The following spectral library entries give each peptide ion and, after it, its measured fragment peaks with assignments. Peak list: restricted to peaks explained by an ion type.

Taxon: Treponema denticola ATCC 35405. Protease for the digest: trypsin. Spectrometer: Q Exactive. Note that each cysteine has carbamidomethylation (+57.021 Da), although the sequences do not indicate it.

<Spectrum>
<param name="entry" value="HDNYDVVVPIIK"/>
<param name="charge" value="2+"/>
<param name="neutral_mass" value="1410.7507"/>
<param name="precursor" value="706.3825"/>
<masses>129.102 130.086 136.076 147.113 183.149 197.129 211.144 230.077 235.083 242.186 253.093 260.197 278.114 310.213 314.173 324.228 349.125 367.136 372.651 373.280 378.168 393.141 422.187 470.334 492.209 502.206 508.168 530.199 569.402 627.216 645.226 716.296 726.283 727.265 744.294 815.370 825.348 826.337 843.363 914.437 924.427 925.404 942.431</masses>
<heights>1000 430 247 746 560 103 737 94 63 105 705 739 86 61 74 198 281 145 77 64 64 139 98 839 119 95 114 141 111 136 534 192 84 89 852 170 83 126 901 76 61 66 520</heights>
<ion>"y1-H2O" "y1-NH3" "imm. Y" "y1" "internal PI-CO" "internal VP" "internal PI" "internal DN" "b2-H2O" "y2-H2O" "b2" "y2" "internal NY" "internal VPI" "internal DVV" "internal PII" "b3-H2O" "b3" "b6++" "y3" "internal YDV" "internal DNY" "b7++" "y4" "internal NYDV" "a4" "internal DNYD" "b4" "y5" "b5-H2O" "b5" "a6" "b6-H2O" "b6-NH3" "b6" "a7" "b7-H2O" "b7-NH3" "b7" "a8" "b8-H2O" "b8-NH3" "b8"</ion>
</Spectrum>
Match probability: 0.99